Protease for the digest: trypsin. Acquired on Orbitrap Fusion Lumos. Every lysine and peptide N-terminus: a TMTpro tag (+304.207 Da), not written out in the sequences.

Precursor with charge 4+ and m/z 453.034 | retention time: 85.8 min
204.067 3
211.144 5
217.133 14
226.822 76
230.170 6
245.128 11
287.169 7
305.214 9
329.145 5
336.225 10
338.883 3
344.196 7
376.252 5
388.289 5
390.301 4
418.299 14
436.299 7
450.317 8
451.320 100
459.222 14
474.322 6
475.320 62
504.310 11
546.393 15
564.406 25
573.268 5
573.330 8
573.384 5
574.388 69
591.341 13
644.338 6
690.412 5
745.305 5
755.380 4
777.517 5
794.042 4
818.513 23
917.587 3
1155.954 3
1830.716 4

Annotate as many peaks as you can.
internal-PF-CO (217.133) | internal-PF (245.128) | tag ion (305.214) | internal-VDGG (329.145) | internal-VPF (344.196) | a1 (390.301) | b1 (418.299) | y1 (451.320) | internal-PFVD (459.222) | b2 (475.320) | a3 (546.393) | y2 (564.406) | internal-PFVDGG (573.268) | b3 (574.388) | y5 (777.517) | b5 (818.513) | b6 (917.587)

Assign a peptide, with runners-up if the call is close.
IGVPFVDGGVIK (0.99)

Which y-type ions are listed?
y1, y2 and y5.

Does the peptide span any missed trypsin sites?
There are none.